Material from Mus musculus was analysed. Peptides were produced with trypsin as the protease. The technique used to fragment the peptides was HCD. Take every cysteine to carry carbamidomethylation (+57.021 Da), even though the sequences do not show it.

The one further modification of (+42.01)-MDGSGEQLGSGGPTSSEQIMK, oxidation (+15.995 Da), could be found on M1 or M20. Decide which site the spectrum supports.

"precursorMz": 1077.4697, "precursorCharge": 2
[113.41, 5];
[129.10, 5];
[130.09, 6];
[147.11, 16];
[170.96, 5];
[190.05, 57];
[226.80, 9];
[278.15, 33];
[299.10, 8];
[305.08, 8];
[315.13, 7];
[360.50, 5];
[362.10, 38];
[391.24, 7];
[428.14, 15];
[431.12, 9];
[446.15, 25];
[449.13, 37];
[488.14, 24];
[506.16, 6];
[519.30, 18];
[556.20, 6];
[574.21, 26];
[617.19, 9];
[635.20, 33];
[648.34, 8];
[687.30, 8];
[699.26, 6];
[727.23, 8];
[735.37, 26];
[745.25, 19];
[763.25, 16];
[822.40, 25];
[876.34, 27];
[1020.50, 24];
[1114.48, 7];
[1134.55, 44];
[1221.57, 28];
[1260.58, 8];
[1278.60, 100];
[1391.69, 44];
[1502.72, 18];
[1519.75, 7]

The modification resides on M1; written in full, (+42.01)-M(+15.99)DGSGEQLGSGGPTSSEQIMK. The observation of b1 at 190.05, y13 at 1278.60 and y14 at 1391.69 is consistent with M1 and inconsistent with M20.

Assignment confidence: 99%
Fragment ions: 1278.60: y13, 190.05: b1, 1391.69: y14, 1134.55: y11, 362.10: b3, 449.13: b4, 278.15: y2, 635.20: b6, 1221.57: y12, 876.34: b8, 735.37: y6, 822.40: y7, 488.14: b5-H2O, 1020.50: y9, 745.25: b7-H2O, 1502.72: y15-NH3, 519.30: y4, 763.25: b7, 147.11: y1, 431.12: b4-H2O, 617.19: b6-H2O, 305.08: b2, 1260.58: y13-H2O, 648.34: y5, 315.13: int GEQ, 391.24: y3, 1519.75: y15, 506.16: b5, 699.26: b7-CH4SO, 130.09: y1-NH3, 129.10: y1-H2O